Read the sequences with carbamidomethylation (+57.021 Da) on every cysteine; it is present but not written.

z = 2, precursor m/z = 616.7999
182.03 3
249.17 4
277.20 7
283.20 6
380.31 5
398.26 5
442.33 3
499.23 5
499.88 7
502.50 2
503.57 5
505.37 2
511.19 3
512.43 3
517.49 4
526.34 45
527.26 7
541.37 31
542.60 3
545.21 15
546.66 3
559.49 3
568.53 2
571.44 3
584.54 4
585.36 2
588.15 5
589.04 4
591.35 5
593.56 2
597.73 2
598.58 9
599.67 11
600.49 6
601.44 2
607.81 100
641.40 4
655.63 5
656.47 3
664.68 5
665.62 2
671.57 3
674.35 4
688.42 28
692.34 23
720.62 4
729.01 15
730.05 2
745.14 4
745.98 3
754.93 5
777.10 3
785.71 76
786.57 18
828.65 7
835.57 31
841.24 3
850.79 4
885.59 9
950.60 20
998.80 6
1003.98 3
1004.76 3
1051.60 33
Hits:
- RGDLVFFDTY 0.99
Elemental formula: C58H81N13O17
Calculated mass: 1231.5873 Da
Share of listed intensity explained: 52%
Bond coverage: 6 of 9
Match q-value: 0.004
Source protein: Peptidoglycan DL-endopeptidase CwlO (cwlO, P40767)
Specificity: one end was not made by the enzyme
Stretches of unproven order: R1-L4
Fragment matches: 607.81 (precursor-H2O²⁺) | 526.34 (b9²⁺) | 1051.60 (b9) | 541.37 (b5) | 835.57 (b7) | 688.42 (b6) | 692.34 (y5) | 950.60 (b8) | 545.21 (y4) | 283.20 (y2) | 398.26 (y3) | 674.35 (y5-H2O) | 442.33 (b4)

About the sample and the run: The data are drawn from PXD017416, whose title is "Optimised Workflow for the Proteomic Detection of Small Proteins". The analysed material came from Bacillus subtilis subsp. subtilis str. 168. Peptides were generated by digestion with trypsin. For these spectra the fragmentation method was CID. MS2 resolution: low (0.5 m/z tolerance).